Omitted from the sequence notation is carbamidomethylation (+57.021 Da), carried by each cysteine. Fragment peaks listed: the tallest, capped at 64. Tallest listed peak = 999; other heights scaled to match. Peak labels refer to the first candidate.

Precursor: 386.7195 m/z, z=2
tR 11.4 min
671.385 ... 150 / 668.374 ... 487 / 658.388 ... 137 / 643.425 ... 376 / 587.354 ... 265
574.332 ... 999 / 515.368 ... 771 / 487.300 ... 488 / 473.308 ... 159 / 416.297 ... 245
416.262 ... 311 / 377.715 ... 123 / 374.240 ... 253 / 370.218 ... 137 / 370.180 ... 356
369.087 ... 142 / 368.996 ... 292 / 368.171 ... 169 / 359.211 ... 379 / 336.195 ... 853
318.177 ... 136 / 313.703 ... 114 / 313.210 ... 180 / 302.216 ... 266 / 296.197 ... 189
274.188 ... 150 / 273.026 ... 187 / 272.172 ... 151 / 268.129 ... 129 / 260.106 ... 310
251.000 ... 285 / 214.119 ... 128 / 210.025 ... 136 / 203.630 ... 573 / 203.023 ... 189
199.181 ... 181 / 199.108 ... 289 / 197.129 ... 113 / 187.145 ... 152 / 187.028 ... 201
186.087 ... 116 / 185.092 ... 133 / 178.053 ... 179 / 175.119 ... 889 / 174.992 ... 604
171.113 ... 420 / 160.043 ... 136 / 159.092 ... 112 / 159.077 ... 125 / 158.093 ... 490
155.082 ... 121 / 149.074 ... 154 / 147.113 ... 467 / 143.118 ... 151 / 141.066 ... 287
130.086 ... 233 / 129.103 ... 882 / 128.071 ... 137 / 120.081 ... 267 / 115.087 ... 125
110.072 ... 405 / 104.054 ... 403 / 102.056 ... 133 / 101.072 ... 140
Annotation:
  175.119 y1 +R
  274.188 y2 +V
  416.262 y4 +AA
  487.300 y5 +A
  574.332 y6 +S
  671.385 y7 +P
  336.195 y7²⁺
  199.108 b2 +TP
  158.093 y1-NH3
  268.129 b3-H2O
  171.113 a2
  377.715 prec-H2O²⁺
  214.119 int. AAA
Possible identities:
  TPSAAAVR (99%)
Modifications: none
Formula: C32H57N11O11
Calculated monoisotopic mass: 771.4239 Da
Matched intensity: 30%
Cleavages seen: 6 of 7

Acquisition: The biological source of the sample is Homo sapiens. Recorded for this sample: strain: NB4; material: cells; extract: neutravidin pulldown of biotinylated proteins; method: BioID, label-free DDA, Q Exactive HF-X. The sample was digested using trypsin. Method used for fragmentation: HCD.